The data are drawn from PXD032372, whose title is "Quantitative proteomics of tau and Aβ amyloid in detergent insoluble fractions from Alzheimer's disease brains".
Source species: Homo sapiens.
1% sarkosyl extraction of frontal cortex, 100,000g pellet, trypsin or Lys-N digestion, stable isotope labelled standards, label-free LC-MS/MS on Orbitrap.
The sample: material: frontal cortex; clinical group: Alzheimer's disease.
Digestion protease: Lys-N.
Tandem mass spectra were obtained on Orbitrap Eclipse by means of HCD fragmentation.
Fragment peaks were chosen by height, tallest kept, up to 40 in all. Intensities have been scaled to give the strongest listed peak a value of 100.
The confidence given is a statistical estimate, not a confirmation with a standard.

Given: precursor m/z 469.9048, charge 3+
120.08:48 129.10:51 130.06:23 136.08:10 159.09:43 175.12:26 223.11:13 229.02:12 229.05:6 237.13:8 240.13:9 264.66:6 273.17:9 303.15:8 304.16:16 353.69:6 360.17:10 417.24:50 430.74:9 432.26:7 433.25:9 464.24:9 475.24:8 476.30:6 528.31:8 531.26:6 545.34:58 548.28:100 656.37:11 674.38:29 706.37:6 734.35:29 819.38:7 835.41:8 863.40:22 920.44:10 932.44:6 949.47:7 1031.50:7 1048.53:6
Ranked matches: {"KDRSYDALVHFG": "probable"}
PTMs: none
Calculated mass: 1406.6943 Da
Protein: Receptor expression-enhancing protein 1 (REEP1, Q9H902)
Residues: 111-122
Species: Homo sapiens
Observed mass: 1406.693 Da
Order taken from the database: K1-L8, F11-G12
Annotated peaks:
120.08 48 immonium F
129.10 51 n/a
130.06 23 n/a
136.08 10 immonium Y
159.09 43 n/a
175.12 26 n/a
223.11 13 y2
229.02 12 n/a
229.05 6 n/a
237.13 8 n/a
240.13 9 n/a
264.66 6 n/a
273.17 9 n/a
303.15 8 n/a
304.16 16 n/a
353.69 6 n/a
360.17 10 y3
417.24 50 n/a
430.74 9 n/a
432.26 7 n/a
433.25 9 n/a
464.24 9 n/a
475.24 8 b8 2+
476.30 6 n/a
528.31 8 n/a
531.26 6 n/a
545.34 58 n/a
548.28 100 n/a
656.37 11 n/a
674.38 29 n/a
706.37 6 n/a
734.35 29 n/a
819.38 7 b7-NH3
835.41 8 n/a
863.40 22 n/a
920.44 10 n/a
932.44 6 b8-NH3
949.47 7 b8
1031.50 7 b9-NH3
1048.53 6 b9